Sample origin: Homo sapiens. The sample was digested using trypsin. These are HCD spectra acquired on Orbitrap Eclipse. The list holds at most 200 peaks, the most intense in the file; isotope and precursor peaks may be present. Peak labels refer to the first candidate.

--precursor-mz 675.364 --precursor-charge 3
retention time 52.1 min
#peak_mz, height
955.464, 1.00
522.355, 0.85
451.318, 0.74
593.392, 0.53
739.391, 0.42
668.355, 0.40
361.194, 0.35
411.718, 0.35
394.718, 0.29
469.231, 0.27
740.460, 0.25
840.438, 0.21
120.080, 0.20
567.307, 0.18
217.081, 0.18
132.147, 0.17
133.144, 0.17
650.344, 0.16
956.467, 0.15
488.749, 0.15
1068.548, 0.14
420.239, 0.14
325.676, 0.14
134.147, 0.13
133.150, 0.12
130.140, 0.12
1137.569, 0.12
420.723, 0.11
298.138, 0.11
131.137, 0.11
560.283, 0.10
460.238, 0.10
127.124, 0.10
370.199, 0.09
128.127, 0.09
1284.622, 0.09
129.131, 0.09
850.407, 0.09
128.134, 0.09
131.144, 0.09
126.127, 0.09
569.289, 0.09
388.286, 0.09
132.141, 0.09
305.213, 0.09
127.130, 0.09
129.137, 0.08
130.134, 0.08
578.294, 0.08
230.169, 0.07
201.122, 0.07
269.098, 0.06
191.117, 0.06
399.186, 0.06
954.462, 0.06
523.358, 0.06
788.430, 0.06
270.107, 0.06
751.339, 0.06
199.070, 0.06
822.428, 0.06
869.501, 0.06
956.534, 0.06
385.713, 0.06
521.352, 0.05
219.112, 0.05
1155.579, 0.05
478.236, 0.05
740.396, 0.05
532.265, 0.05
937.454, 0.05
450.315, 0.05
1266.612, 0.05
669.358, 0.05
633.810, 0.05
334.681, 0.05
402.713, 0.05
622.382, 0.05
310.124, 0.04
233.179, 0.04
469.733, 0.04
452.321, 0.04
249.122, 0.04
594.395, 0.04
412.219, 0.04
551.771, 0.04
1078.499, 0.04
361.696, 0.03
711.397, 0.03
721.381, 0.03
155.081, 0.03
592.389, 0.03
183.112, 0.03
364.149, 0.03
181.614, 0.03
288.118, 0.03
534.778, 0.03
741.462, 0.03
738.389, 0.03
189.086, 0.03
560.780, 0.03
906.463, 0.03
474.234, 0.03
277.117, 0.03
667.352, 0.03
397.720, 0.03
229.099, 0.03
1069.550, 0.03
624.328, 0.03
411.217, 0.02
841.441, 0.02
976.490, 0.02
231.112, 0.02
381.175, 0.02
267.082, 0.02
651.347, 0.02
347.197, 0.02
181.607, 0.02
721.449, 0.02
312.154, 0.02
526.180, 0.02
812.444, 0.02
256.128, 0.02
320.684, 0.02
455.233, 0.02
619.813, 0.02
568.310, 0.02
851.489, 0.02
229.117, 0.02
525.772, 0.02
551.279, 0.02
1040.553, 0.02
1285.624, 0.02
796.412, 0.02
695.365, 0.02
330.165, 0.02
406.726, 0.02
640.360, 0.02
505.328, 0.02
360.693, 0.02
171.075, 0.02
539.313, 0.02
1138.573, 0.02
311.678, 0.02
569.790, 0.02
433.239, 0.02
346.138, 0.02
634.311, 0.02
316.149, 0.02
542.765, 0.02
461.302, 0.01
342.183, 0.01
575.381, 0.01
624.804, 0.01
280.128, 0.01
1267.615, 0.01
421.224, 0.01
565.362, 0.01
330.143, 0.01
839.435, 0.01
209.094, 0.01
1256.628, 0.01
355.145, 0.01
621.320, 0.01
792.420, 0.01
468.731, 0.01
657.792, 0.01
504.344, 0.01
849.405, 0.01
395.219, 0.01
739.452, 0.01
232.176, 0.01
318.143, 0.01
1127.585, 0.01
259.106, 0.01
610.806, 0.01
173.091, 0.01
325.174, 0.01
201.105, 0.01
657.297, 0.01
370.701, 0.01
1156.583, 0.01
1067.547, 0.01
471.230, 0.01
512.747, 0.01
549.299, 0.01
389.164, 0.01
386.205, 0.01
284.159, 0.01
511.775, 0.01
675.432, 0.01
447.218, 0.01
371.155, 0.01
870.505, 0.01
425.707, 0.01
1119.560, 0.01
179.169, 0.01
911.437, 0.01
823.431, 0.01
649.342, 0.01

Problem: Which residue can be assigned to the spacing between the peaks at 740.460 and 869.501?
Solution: Observed 129.041, residue mass 129.043, matched to glutamate (E).

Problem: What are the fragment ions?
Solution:
| m/z | ion |
|---|---|
| 451.318 | y1+ +K(+304.21) |
| 522.355 | y2+ +A |
| 593.392 | y3+ +A |
| 740.460 | y4+ +F |
| 869.501 | y5+ +E |
| 956.534 | y6+ +S |
| 420.239 | b1+ +(+304.21)-D |
| 567.307 | b2+ +F |
| 668.355 | b3+ +T |
| 739.391 | b4+ +A |
| 840.438 | b5+ +T |
| 955.464 | b6+ +D |
| 1068.548 | b7+ +L |
| 1155.579 | b8+ +S |
| 1284.622 | b9+ +E |
| 504.344 | y2-H2O+ |
| 505.328 | y2-NH3+ |
| 575.381 | y3-H2O+ |
| 851.489 | y5-H2O+ |
| 549.299 | b2-H2O+ |
| 650.344 | b3-H2O+ |
| 721.381 | b4-H2O+ |
| 822.428 | b5-H2O+ |
| 937.454 | b6-H2O+ |
| 1137.569 | b8-H2O+ |
| 1266.612 | b9-H2O+ |
| 539.313 | a2+ |
| 640.360 | a3+ |
| 711.397 | a4+ |
| 812.444 | a5+ |
| 1040.553 | a7+ |
| 1127.585 | a8+ |
| 1256.628 | a9+ |
| 155.081 | internal-TA-H2O |
| 173.091 | internal-TA |
| 183.112 | internal-LS-H2O |
| 189.086 | internal-TD-CO |
| 191.117 | internal-FA-CO |
| 199.070 | internal-TD-H2O |
| 201.122 | internal-LS |
| 217.081 | internal-TD |
| 219.112 | internal-FA |
| 229.117 | internal-DL |
| 231.112 | internal-FT-H2O |
| 249.122 | internal-FT |
| 259.106 | internal-EF-H2O |
| 270.107 | internal-ATD-H2O |
| 277.117 | internal-EF |
| 288.118 | internal-ATD |
| 298.138 | internal-DLS-H2O |
| 312.154 | internal-TDL-H2O |
| 316.149 | internal-DLS |
| 330.165 | internal-TDL |
| 346.138 | internal-SEF-H2O |
| 364.149 | internal-SEF |
| 389.164 | internal-TATD |
| 120.080 | imm(F) |
| 305.213 | cleaved tag |
| 126.127 | reporter ion |
| 127.124 | reporter ion |
| 127.130 | reporter ion |
| 128.127 | reporter ion |
| 128.134 | reporter ion |
| 129.131 | reporter ion |
| 129.137 | reporter ion |
| 130.134 | reporter ion |
| 130.140 | reporter ion |
| 131.137 | reporter ion |
| 131.144 | reporter ion |
| 132.141 | reporter ion |
| 132.147 | reporter ion |
| 133.144 | reporter ion |
| 133.150 | reporter ion |
| 134.147 | reporter ion |
| 452.321 | y1+ M+1 |
| 523.358 | y2+ M+1 |
| 568.310 | b2+ M+1 |
| 594.395 | y3+ M+1 |
| 651.347 | b3-H2O+ M+1 |
| 669.358 | b3+ M+1 |
| 740.396 | b4+ M+1 |
| 741.462 | y4+ M+1 |
| 823.431 | b5-H2O+ M+1 |
| 841.441 | b5+ M+1 |
| 870.505 | y5+ M+1 |
| 956.467 | b6+ M+1 |
| 1069.550 | b7+ M+1 |
| 1138.573 | b8-H2O+ M+1 |
| 1156.583 | b8+ M+1 |
| 1267.615 | b9-H2O+ M+1 |
| 1285.624 | b9+ M+1 |

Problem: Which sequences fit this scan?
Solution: (+304.21)-DFTATDLSEFAAK(+304.21) (confident)

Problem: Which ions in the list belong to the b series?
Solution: b1, b2, b3, b4, b5, b6, b7, b8 and b9.